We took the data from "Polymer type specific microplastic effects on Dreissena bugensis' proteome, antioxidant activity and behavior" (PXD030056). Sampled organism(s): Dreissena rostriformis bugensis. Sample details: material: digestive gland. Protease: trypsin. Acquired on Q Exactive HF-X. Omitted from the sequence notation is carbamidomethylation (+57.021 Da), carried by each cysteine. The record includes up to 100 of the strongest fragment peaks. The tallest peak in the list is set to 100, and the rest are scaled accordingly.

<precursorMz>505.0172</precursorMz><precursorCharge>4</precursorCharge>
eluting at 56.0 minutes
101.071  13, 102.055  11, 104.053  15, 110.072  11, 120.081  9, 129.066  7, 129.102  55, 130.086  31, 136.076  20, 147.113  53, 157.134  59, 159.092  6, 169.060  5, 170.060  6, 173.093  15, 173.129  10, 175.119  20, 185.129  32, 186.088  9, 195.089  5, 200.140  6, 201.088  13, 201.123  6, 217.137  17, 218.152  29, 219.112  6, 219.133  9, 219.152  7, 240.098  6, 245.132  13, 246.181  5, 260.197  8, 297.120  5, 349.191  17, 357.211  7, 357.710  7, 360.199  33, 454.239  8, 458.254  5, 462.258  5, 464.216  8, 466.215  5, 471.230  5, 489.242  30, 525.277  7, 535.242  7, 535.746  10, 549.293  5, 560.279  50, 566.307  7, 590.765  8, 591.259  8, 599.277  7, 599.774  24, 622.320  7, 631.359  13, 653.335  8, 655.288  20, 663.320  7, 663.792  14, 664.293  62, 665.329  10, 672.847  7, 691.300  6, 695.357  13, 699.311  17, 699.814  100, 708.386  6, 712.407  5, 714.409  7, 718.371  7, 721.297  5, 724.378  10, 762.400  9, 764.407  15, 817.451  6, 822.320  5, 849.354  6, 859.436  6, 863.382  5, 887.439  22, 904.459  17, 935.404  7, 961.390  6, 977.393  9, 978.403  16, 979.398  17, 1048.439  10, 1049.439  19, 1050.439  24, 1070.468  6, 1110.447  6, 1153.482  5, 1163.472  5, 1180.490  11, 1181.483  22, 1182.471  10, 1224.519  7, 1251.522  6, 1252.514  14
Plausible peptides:
  RPAEAQAYKVETIAEGQR	confident
Mods: none; Precursor mass error: +0.4 ppm; Matched intensity: 19%; Backbone bonds with an ion: 11 of 17; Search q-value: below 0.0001; Order not shown by the fragments: R1-E4, K9-E11, G16-Q17
Peak identities: 101.071: immonium Q, 102.055: immonium E, 136.076: immonium Y, 175.119: y1, 219.112: b4-NH3^2, 360.199: y3, 454.239: b4, 471.230: y4-H2O, 489.242: y4, 525.277: b5, 549.293: b10-NH3^2, 560.279: y5, 622.320: b11^2, 653.335: b6, 672.847: b12^2, 724.378: b7, 859.436: a8, 887.439: b8